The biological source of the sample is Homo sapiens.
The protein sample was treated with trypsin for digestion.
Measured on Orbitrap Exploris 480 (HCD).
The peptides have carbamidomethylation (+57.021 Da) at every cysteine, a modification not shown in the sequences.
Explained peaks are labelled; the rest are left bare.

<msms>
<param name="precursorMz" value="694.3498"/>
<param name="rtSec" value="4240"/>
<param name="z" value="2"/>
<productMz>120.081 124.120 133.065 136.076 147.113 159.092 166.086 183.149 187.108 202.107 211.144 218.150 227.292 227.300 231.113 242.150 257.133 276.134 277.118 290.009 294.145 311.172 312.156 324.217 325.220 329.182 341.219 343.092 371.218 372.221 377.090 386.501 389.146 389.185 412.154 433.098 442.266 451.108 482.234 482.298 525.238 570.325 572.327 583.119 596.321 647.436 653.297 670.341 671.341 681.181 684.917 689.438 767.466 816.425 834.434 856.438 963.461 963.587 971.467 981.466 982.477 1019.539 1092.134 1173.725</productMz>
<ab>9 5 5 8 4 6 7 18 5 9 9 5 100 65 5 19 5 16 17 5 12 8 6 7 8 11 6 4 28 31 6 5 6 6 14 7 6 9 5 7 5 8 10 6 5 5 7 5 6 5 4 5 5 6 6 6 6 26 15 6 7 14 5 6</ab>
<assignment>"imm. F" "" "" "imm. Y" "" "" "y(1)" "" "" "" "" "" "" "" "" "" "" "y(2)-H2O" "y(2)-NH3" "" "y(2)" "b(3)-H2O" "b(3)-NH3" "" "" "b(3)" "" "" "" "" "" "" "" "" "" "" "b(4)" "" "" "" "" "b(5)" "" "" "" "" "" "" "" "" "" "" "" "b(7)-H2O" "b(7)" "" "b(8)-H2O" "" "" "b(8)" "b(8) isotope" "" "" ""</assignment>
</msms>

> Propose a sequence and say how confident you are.
1. LSQLQTYM[+15.9949]IQF (confidence 0.99)

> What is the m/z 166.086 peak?
The annotation at m/z 166.086 is y(1), which stands for the last residue (F), charge 1+.

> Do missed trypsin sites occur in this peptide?
None were missed.